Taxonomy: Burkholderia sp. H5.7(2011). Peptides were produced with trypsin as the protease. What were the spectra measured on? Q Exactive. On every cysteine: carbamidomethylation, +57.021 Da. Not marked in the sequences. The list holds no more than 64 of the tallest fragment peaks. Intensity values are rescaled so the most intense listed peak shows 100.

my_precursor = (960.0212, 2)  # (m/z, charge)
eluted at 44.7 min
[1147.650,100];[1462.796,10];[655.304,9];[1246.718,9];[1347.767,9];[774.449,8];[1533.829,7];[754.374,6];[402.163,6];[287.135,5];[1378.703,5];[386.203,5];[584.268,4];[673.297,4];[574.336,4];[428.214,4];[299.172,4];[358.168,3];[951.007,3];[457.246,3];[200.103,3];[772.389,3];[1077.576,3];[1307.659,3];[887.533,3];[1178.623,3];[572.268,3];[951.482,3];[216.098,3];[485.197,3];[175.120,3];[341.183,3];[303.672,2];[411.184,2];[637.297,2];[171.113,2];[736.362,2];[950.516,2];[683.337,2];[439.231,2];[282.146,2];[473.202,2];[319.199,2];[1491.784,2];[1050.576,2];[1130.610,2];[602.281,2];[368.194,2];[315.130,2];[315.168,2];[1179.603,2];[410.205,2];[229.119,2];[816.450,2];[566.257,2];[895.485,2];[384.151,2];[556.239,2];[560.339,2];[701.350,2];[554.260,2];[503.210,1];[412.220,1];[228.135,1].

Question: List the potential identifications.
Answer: VASGAADTVPYITVTNLAR - 0.99

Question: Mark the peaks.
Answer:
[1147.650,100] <y10>;[1462.796,10] <y13>;[655.304,9] <b8-H2O>;[1246.718,9] <y11>;[1347.767,9] <y12>;[774.449,8] <y7>;[1533.829,7] <y14>;[754.374,6] <b9-H2O>;[402.163,6] <?>;[287.135,5] <internal ASGA>;[1378.703,5] <?>;[386.203,5] <b5>;[584.268,4] <?>;[673.297,4] <?>;[574.336,4] <y5>;[428.214,4] <?>;[299.172,4] <?>;[358.168,3] <?>;[951.007,3] <p-H2O++>;[457.246,3] <b6>;[200.103,3] <?>;[772.389,3] <b9>;[1077.576,3] <?>;[1307.659,3] <?>;[887.533,3] <y8>;[1178.623,3] <?>;[572.268,3] <b7>;[951.482,3] <?>;[216.098,3] <internal TN>;[485.197,3] <?>;[175.120,3] <y1>;[341.183,3] <?>;[303.672,2] <?>;[411.184,2] <?>;[637.297,2] <?>;[171.113,2] <b2>;[736.362,2] <?>;[950.516,2] <?>;[683.337,2] <?>;[439.231,2] <b6-H2O>;[282.146,2] <?>;[473.202,2] <?>;[319.199,2] <?>;[1491.784,2] <?>;[1050.576,2] <?>;[1130.610,2] <?>;[602.281,2] <?>;[368.194,2] <b5-H2O>;[315.130,2] <internal GAAD>;[315.168,2] <b4>;[1179.603,2] <?>;[410.205,2] <?>;[229.119,2] <?>;[816.450,2] <?>;[566.257,2] <?>;[895.485,2] <?>;[384.151,2] <?>;[556.239,2] <?>;[560.339,2] <?>;[701.350,2] <?>;[554.260,2] <b7-H2O>;[503.210,1] <?>;[412.220,1] <?>;[228.135,1] <internal NL>.
Another precursor seems to contribute: QAVEIAETNFNAAAAVATK [z=2] - 200.103 b2; 299.172 b3; 319.199 y3; 428.214 b4; 560.339 y6; 1077.576 y11; 1178.623 y12; 1307.659 y13; 1378.703 y14; 1491.784 y15